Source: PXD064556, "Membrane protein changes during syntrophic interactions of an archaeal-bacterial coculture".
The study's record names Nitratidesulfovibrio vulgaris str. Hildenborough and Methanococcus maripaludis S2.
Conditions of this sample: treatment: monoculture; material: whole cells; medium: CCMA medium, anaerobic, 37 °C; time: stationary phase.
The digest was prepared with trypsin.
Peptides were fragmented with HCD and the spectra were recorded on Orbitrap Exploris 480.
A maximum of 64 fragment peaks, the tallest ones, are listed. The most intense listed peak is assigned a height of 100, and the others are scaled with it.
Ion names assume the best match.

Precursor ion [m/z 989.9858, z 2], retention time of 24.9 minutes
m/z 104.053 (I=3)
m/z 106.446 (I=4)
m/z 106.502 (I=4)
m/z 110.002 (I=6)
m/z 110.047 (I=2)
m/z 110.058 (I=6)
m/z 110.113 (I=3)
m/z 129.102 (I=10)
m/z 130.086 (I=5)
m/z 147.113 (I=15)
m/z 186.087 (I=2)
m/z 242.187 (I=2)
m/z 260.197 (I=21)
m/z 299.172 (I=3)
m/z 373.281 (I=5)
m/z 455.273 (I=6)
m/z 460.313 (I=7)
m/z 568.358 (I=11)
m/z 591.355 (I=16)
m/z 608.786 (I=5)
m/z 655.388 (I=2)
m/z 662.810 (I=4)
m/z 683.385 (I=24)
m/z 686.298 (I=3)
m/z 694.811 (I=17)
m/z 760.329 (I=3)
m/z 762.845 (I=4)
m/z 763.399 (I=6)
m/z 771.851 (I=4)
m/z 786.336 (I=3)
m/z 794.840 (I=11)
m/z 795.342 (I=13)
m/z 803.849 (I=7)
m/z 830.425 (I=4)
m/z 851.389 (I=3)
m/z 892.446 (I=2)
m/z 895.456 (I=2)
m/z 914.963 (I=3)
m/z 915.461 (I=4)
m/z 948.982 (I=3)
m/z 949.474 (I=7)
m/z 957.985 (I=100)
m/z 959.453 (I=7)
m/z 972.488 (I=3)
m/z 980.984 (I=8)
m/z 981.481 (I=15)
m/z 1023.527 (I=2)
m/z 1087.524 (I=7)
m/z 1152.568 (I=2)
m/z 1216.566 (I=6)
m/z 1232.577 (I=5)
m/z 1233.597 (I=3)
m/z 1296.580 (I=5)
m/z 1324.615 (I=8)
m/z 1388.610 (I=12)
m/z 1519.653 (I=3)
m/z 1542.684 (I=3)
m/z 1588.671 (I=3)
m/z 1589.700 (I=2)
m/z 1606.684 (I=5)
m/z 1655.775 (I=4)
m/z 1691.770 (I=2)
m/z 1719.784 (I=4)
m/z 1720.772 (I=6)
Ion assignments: y1 +K 147.113; y2 +I 260.197; y3 +I 373.281; y4 +S 460.313; y5 +M 591.355; y7 +GD 763.399; y8 +E 892.446; y11 +M(ox)EQ 1296.580; y13++ +LD 762.845; b4 455.273; b5 +L 568.358; b6 +D 683.385; b7 +M(ox) 830.425; b8 +E 959.453; b9 +Q 1087.524; b10 +E 1216.566; b10++ 608.786; b12 +GD 1388.610; b12++ 694.811; b13 +M 1519.653; b13++ 760.329; b14 +S 1606.684; b14++ 803.849; b15 +I 1719.784; y1-H2O 129.102; y1-NH3 130.086; y2-H2O 242.187; y11-CH4SO 1232.577; b9-CH4SO 1023.527; b10-CH4SO 1152.568; b12-CH4SO 1324.615; b12-NH3++ 686.298; b14-CH4SO 1542.684; b14-H2O 1588.671; b14-H2O++ 794.840; b15-CH4SO 1655.775; b15-H2O++ 851.389; a6 655.388; a15 1691.770; p-CH4SO++ 957.985; p-H2O++ 980.984; int(GQ) 186.087; int(GQI) 299.172; immonium M 104.053; b14-H2O++ isotope 795.342; p-H2O++ isotope 981.481
Likeliest peptide: RGQILDM(ox)EQEGDMSIIK [secure]
Modified residues: oxidation on M7 | Molecular formula: C81H139N23O30S2 | Theoretical neutral mass: 1977.9500 Da | Mass error: +3.6 ppm | Share of listed intensity explained: 86% | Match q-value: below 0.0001 | From protein: Elongation factor 2 (fusA, Q6LXI2) | Position in protein: 655-671 | Neutral mass: 1977.957 Da | Residues the ladder does not order: R1-I4, G11-D12